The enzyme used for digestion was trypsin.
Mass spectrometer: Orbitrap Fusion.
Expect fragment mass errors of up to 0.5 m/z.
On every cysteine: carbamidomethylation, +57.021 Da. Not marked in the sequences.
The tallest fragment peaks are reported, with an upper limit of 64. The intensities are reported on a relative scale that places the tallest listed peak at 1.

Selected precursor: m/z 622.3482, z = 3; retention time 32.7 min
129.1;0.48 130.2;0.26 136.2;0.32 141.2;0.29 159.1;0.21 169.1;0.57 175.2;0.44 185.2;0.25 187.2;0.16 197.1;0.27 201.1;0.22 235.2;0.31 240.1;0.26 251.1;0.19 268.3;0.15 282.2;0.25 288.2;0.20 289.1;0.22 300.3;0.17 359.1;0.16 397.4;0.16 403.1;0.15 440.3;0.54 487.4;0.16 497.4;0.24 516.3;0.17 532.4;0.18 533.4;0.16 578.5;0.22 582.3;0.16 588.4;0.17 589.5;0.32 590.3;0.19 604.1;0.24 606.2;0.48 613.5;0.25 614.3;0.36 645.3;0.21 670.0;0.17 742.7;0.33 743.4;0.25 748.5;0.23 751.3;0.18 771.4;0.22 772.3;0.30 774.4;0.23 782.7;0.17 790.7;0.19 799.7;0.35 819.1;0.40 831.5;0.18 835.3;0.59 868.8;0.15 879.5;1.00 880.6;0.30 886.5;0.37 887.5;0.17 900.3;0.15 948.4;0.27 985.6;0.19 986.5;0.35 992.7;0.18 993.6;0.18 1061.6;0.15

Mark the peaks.
645.3 = y(5), 879.5 = y(7), 440.3 = y(7)^2, 992.7 = y(8), 604.1 = y(10)^2, 403.1 = y(10)^3, 742.7 = y(12)^2, 799.7 = y(13)^2, 835.3 = y(14)^2, 589.5 = y(15)^3, 197.1 = b(2), 268.3 = b(3), 986.5 = b(9), 129.1 = y(1)-H2O, 169.1 = a(2), 240.1 = a(3), 136.2 = Y immonium, 880.6 = y(7) 13C

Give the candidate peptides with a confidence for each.
#1 VPALDYVDIPHTQIRK, probability 99%

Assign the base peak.
Ion y(7) is the peak at m/z 879.5: the last 7 residues (PHTQIRK), charge 1+.

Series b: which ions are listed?
b2, b3 and b9.